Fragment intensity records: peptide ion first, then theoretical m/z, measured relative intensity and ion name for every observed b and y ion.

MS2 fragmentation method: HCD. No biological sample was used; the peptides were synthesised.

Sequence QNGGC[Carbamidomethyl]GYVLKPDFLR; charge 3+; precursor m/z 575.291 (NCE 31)
175.119 : 9.0% "y1"
243.109 : 3.6% "b2"
324.179 : 7.3% "y5++"
357.152 : 4.6% "b4"
388.227 : 13.7% "y6++"
435.271 : 17.5% "y3"
444.769 : 2.7% "y7++"
494.303 : 10.1% "y8++"
550.298 : 3.7% "y4"
575.835 : 12.0% "y9++"
604.345 : 36.2% "y10++"
647.351 : 100.0% "y5"
684.361 : 18.8% "y11++"
712.871 : 11.6% "y12++"
741.382 : 31.5% "y13++"
775.446 : 21.0% "y6"
798.404 : 6.1% "y14++"
888.530 : 22.5% "y7"
987.599 : 8.6% "y8"
1207.683 : 1.3% "y10"

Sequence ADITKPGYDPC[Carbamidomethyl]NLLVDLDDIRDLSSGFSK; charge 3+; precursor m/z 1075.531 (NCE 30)
147.113 : 18.1% "y1"
187.071 : 7.6% "b2"
234.145 : 26.5% "y2"
300.155 : 52.4% "b3"
381.213 : 8.0% "y3"
401.203 : 80.1% "b4"
438.235 : 5.5% "y4"
525.267 : 13.8% "y5"
529.298 : 9.2% "b5"
555.301 : 24.8% "y10++"
612.299 : 11.5% "y6"
612.815 : 4.9% "y11++"
626.351 : 5.1% "b6"
670.328 : 5.4% "y12++"
723.340 : 9.8% "b13++"
725.383 : 12.6% "y7"
726.870 : 19.0% "y13++"
784.384 : 7.6% "y14++"
833.918 : 4.6% "y15++"
840.410 : 7.6% "y8"
947.002 : 5.4% "y17++"
961.463 : 23.1% "b9"
996.511 : 9.6% "y9"
1084.039 : 5.1% "y19++"
1109.595 : 34.2% "y10"
1132.565 : 100.0% "y20++"
1190.078 : 10.1% "y21++"
1218.546 : 5.5% "b11"
1224.622 : 21.3% "y11"
1271.610 : 4.5% "y22++"
1300.121 : 8.7% "y23++"
1339.649 : 21.9% "y12"
1348.647 : 77.0% "y24++"
1452.733 : 22.6% "y13"
1539.740 : 4.5% "b28++"
1567.760 : 31.1% "y14"
1666.828 : 18.4% "y15"
1779.912 : 13.4% "y16"

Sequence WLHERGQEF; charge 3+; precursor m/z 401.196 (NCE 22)
166.086 : 60.7% "y1"
300.171 : 4.7% "b2"
437.230 : 3.4% "b3"
451.709 : 2.6% "y7++"
454.230 : 25.5% "b7++"
508.251 : 10.2% "y8++"
518.752 : 100.0% "b8++"
636.310 : 6.8% "y5"
765.353 : 3.7% "y6"

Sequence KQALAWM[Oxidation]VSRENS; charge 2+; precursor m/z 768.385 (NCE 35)
106.050 : 4.8% "y1"
220.093 : 5.8% "y2"
257.161 : 83.2% "b2"
328.198 : 77.8% "b3"
441.282 : 51.6% "b4"
505.237 : 41.7% "y4"
512.319 : 48.9% "b5"
592.269 : 79.6% "y5"
658.843 : 8.4% "b11++"
691.337 : 89.7% "y6"
698.398 : 14.5% "b6"
704.338 : 7.9% "y12++"
715.864 : 21.4% "b12++"
838.372 : 70.8% "y7"
845.434 : 9.8% "b7"
1024.452 : 94.1% "y8"
1095.489 : 100.0% "y9"
1208.573 : 42.6% "y10"
1279.610 : 78.6% "y11"
1407.669 : 17.1% "y12"

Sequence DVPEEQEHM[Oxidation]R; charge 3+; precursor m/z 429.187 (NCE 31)
175.119 : 42.4% "y1"
215.103 : 52.3% "b2"
230.110 : 3.0% "y3++"
322.154 : 26.7% "y2"
423.182 : 19.2% "y6++"
459.213 : 46.6% "y3"
487.703 : 53.7% "y7++"
536.230 : 100.0% "y8++"
588.256 : 32.3% "y4"
716.314 : 32.6% "y5"
827.342 : 9.7% "b7"
845.357 : 42.8% "y6"
974.400 : 38.4% "y7"

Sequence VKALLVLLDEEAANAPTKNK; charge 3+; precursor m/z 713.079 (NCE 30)
147.113 : 12.9% "y1"
228.171 : 49.1% "b2"
261.156 : 18.0% "y2"
294.179 : 8.1% "y5++"
299.208 : 19.7% "b3"
329.698 : 2.3% "y6++"
386.719 : 3.8% "y7++"
389.251 : 6.9% "y3"
412.292 : 14.2% "b4"
422.238 : 8.0% "y8++"
457.756 : 7.7% "y9++"
522.278 : 3.5% "y10++"
525.376 : 21.3% "b5"
586.799 : 6.8% "y11++"
587.351 : 58.3% "y5"
612.366 : 6.5% "b11++"
624.444 : 25.0% "b6"
644.312 : 15.0% "y12++"
658.388 : 21.7% "y6"
700.854 : 22.9% "y13++"
737.528 : 14.6% "b7"
757.396 : 50.1% "y14++"
772.431 : 29.3% "y7"
806.931 : 54.3% "y15++"
843.468 : 29.0% "y8"
850.612 : 9.0% "b8"
863.473 : 43.8% "y16++"
914.505 : 26.6% "y9"
920.015 : 28.9% "y17++"
955.533 : 100.0% "y18++"
965.639 : 5.2% "b9"
1019.581 : 6.7% "y19++"
1043.548 : 11.2% "y10"
1094.682 : 4.3% "b10"
1172.591 : 11.7% "y11"
1223.725 : 4.6% "b11"
1287.618 : 22.8% "y12"
1400.702 : 12.0% "y13"
1513.786 : 9.7% "y14"

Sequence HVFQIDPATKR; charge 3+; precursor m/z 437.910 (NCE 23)
175.119 : 1.5% "y1"
202.634 : 0.4% "y3++"
237.135 : 10.7% "b2"
256.634 : 6.1% "b4++"
286.679 : 100.0% "y5++"
303.214 : 0.8% "y2"
313.176 : 4.6% "b5++"
344.193 : 6.0% "y6++"
370.690 : 4.4% "b6++"
384.203 : 3.3% "b3"
400.735 : 1.2% "y7++"
404.262 : 6.9% "y3"
419.216 : 2.6% "b7++"
464.764 : 1.0% "y8++"
475.299 : 5.8% "y4"
505.259 : 0.6% "b9++"
512.262 : 35.5% "b4"
538.298 : 16.1% "y9++"
572.352 : 50.3% "y5"
587.833 : 5.5% "y10++"
625.346 : 8.6% "b5"
687.378 : 10.3% "y6"
740.373 : 39.3% "b6"
800.462 : 2.2% "y7"
908.462 : 0.3% "b8"

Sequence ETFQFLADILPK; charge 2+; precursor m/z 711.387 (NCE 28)
147.113 : 12.5% "y1"
231.098 : 17.1% "b2"
244.166 : 81.5% "y2"
357.250 : 24.2% "y3"
378.166 : 7.8% "b3"
470.334 : 13.9% "y4"
506.225 : 10.9% "b4"
585.361 : 20.0% "y5"
596.342 : 15.2% "y10++"
653.293 : 7.0% "b5"
656.398 : 64.3% "y6"
766.377 : 8.5% "b6"
769.482 : 68.2% "y7"
916.550 : 100.0% "y8"
1044.609 : 28.9% "y9"
1065.525 : 6.6% "b9"
1191.677 : 20.2% "y10"

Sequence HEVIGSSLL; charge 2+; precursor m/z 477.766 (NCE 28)
132.102 : 81.3% "y1"
240.134 : 4.8% "b4++"
245.186 : 23.3% "y2"
267.109 : 16.1% "b2"
366.177 : 27.8% "b3"
479.261 : 27.8% "b4"
536.283 : 15.4% "b5"
623.315 : 17.0% "b6"
710.347 : 100.0% "b7"
823.431 : 44.8% "b8"

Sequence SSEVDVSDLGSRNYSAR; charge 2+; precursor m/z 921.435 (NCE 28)
175.119 : 8.7% "y1"
246.156 : 1.8% "y2"
304.114 : 5.6% "b3"
333.188 : 1.4% "y3"
403.182 : 1.7% "b4"
512.270 : 100.0% "y9++"
518.209 : 4.7% "b5"
610.294 : 1.3% "y5"
613.300 : 4.9% "y11++"
617.278 : 5.6% "b6"
662.834 : 99.4% "y12++"
720.347 : 2.4% "y13++"
769.882 : 19.3% "y14++"
819.337 : 9.4% "b8"
1023.533 : 11.7% "y9"
1232.575 : 2.1% "b12"
1509.682 : 1.6% "b14"
1667.751 : 2.3% "b16"

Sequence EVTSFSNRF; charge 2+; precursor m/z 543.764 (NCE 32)
166.086 : 2.5% "y1"
229.118 : 18.2% "b2"
322.187 : 1.9% "y2"
330.166 : 2.5% "b3"
335.669 : 4.0% "y5++"
417.198 : 0.6% "b4"
429.709 : 1.6% "y7++"
436.230 : 8.9% "y3"
461.225 : 0.7% "b8++"
523.262 : 63.6% "y4"
670.331 : 58.1% "y5"
757.363 : 59.4% "y6"
858.410 : 100.0% "y7"
957.479 : 1.8% "y8"

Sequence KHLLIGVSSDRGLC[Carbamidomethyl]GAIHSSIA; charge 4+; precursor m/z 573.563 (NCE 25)
203.139 : 14.1% "y2"
266.161 : 3.8% "b2"
303.210 : 13.7% "b5++"
331.721 : 5.8% "b6++"
379.245 : 9.4% "b3"
381.255 : 24.6% "b7++"
424.771 : 10.8% "b8++"
458.221 : 6.5% "y9++"
459.605 : 3.7% "b13+++"
492.329 : 22.7% "b4"
510.916 : 5.5% "y15+++"
514.262 : 8.8% "y5"
514.763 : 5.3% "y10++"
555.635 : 5.3% "b16+++"
605.413 : 15.2% "b5"
638.335 : 4.8% "y19+++"
662.435 : 25.3% "b6"
668.027 : 5.8% "b19+++"
678.838 : 9.2% "y13++"
697.037 : 35.4% "b20+++"
721.716 : 5.7% "y21+++"
722.354 : 41.5% "y14++"
734.732 : 24.5% "b21+++"
755.405 : 8.0% "y8"
761.503 : 9.3% "b7"
765.870 : 100.0% "y15++"
843.915 : 32.8% "y17++"